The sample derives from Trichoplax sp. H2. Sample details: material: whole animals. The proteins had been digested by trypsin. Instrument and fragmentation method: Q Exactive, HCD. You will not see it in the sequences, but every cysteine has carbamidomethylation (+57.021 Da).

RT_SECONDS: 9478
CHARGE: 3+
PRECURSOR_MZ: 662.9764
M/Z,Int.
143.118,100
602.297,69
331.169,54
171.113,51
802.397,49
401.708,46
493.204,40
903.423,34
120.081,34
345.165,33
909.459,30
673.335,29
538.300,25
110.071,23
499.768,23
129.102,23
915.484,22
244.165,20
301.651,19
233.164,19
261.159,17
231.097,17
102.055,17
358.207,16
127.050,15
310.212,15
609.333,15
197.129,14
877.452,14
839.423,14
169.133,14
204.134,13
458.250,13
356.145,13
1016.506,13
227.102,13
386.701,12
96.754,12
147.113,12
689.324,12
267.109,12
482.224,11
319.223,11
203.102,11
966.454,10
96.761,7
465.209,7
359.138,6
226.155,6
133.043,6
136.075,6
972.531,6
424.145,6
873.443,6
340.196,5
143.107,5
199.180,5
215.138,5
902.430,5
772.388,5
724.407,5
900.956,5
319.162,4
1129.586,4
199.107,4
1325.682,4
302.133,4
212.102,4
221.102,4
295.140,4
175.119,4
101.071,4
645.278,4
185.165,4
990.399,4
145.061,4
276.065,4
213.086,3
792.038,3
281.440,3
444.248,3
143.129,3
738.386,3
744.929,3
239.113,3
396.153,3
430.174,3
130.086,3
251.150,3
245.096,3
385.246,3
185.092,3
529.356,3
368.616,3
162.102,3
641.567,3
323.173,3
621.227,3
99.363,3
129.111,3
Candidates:
* GDPNKLVLCDTEYYDGK: 0.90
Modified residues: only the fixed ones; Elemental formula: C86H131N21O31S; Calculated monoisotopic mass: 1985.9041 Da; Measured neutral mass: 1985.907 Da; Order not shown by the fragments: G1-N4, K5-V7, L8-C9, D10-E12
Fragment assignments: 802.397 (y13^2); 129.102 (y1-H2O); 102.055 (immonium E); 204.134 (y2); 147.113 (y1); 482.224 (y4); 133.043 (immonium C(cam)); 136.075 (immonium Y); 724.407 (b7); 319.162 (y3); 302.133 (y3-NH3); 645.278 (y5); 990.399 (y8); 145.061 (a2); 130.086 (y1-NH3)